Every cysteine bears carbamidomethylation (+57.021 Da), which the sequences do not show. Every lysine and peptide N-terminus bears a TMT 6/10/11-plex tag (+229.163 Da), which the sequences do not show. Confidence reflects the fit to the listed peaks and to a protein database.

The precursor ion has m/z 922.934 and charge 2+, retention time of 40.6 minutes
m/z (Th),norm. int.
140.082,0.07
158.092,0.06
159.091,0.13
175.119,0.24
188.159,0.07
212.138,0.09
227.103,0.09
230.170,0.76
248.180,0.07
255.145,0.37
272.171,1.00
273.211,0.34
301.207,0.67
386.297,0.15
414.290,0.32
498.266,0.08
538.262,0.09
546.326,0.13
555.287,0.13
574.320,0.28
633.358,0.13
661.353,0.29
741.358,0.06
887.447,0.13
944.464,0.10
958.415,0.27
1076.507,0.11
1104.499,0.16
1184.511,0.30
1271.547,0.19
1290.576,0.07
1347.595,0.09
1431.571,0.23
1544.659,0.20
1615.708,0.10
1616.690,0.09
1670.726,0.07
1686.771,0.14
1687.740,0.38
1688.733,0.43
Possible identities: {"ALCSPEGCWGPEPR": 0.99}
Formula: C76[13C]4H122N21[15N]O24S2 | Calculated monoisotopic mass: 1843.8548 Da | Share of listed intensity explained: 83% | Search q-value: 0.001 | Source protein: Epidermal growth factor receptor (EGFR, P00533) | Termini: one end was not made by the enzyme
Matched peaks:
mz,ion
175.119,y1
272.171,y2
498.266,y4
555.287,y5
741.358,y6
958.415,y8
1184.511,y10
1271.547,y11
1431.571,y12
1544.659,y13
301.207,b1
414.290,b2
574.320,b3
661.353,b4
887.447,b6
944.464,b7
1104.499,b8
1290.576,b9
1347.595,b10
158.092,y1-NH3
255.145,y2-NH3
538.262,y5-NH3
273.211,a1
386.297,a2
546.326,a3
633.358,a4
1076.507,a8
227.103,int. PE
159.091,W immonium
230.170,tag ion

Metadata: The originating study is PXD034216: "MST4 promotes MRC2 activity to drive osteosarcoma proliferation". The biological material was derived from Homo sapiens. Conditions of this sample: strain: SaOS-2; material: osteosarcoma cells; tmt mix: MST4 overexpression and empty vector control, three replicates each. Proteolytic enzyme: trypsin. The instrument in this experiment was Orbitrap Fusion; ions were fragmented by HCD.